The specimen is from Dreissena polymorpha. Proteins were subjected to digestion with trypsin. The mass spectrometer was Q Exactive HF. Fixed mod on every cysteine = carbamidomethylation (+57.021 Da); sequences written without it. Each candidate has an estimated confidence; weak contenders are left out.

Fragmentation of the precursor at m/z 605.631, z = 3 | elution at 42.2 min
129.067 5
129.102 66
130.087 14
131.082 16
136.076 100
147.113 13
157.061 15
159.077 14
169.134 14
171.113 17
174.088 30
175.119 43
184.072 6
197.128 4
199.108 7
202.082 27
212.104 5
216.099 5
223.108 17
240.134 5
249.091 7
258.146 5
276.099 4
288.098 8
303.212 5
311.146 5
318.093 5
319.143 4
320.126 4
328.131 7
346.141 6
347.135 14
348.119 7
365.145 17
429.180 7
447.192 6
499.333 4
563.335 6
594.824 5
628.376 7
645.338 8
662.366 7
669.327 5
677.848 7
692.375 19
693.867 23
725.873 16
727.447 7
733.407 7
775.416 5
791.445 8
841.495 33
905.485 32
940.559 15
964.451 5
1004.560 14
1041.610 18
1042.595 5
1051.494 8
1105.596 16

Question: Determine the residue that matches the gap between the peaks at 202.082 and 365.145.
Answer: Gap of 163.063 observed, consistent with residue mass 163.063 for tyrosine (Y).

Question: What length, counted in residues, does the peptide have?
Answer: Residue count: 15.

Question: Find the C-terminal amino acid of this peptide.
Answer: Arginine (R)

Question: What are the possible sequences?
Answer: NSYPTM[+15.9949]TVNVELM[+15.9949]KR, probability 99%

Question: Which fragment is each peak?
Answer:
m/z 136.076: imm(Y)
m/z 171.113: internal PT-CO
m/z 174.088: a(2)+
m/z 175.119: y(1)+
m/z 184.072: b(2)-H2O+
m/z 199.108: internal PT
m/z 202.082: b(2)+
m/z 249.091: internal TM[+15.9949]
m/z 303.212: y(2)+
m/z 328.131: internal PTM[+15.9949]-H2O
m/z 346.141: internal PTM[+15.9949]
m/z 347.135: b(3)-H2O+
m/z 348.119: b(3)-NH3+
m/z 365.145: b(3)+
m/z 447.192: internal PTM[+15.9949]T
m/z 499.333: y(4)-CH4SO+
m/z 563.335: y(4)+
m/z 628.376: y(5)-CH4SO+
m/z 692.375: y(5)+
m/z 725.873: y(12)++
m/z 727.447: y(6)-CH4SO+
m/z 791.445: y(6)+
m/z 905.485: y(7)+
m/z 940.559: y(8)-CH4SO+
m/z 1004.560: y(8)+
m/z 1041.610: y(9)-CH4SO+
m/z 1105.596: y(9)+

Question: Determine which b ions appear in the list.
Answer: b2 and b3.

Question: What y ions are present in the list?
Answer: y1, y2, y4, y5, y6, y7, y8, y9 and y12.

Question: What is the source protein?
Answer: Glucosylceramidase (DPMN_085471, A0A9D4BLY6), residues 234 to 248.